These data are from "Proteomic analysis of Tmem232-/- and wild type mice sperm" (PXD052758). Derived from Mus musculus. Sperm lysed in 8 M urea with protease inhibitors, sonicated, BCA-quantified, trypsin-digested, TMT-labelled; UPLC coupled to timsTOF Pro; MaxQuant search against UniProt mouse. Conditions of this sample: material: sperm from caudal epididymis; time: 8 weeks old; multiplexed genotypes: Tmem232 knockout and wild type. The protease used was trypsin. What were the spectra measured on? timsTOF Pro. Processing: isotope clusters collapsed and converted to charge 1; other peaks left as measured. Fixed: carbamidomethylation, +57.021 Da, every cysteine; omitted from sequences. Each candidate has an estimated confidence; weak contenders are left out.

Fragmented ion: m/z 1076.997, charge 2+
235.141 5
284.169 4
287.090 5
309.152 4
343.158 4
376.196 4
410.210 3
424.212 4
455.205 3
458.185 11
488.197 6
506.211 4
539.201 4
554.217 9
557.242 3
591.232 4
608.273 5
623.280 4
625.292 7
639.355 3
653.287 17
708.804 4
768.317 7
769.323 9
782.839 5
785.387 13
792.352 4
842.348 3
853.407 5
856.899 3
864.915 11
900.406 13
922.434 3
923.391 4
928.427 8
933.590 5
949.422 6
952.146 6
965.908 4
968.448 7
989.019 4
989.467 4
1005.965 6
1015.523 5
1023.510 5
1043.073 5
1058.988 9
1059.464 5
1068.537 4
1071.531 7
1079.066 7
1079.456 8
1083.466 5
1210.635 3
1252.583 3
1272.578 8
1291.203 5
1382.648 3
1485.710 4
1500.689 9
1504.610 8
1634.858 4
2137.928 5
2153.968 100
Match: YFDQVDISN(deam)GLDWSLDHK (strong, 95%)
Mods: deamidation on N9 | Share of listed intensity explained: 21% | Cleavages seen: 9 of 17 | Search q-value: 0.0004 | Source protein: Regucalcin (Rgn, Q64374) | Position in protein: 146-163 | Species: Mus musculus
Peak labels:
b5: 653.287
y7: 900.406
y6: 785.387
y13: 1500.689
b4: 554.217
y11: 1272.578
b6: 768.317
b8: 968.448
a5: 625.292
b9: 1083.466
y2: 284.169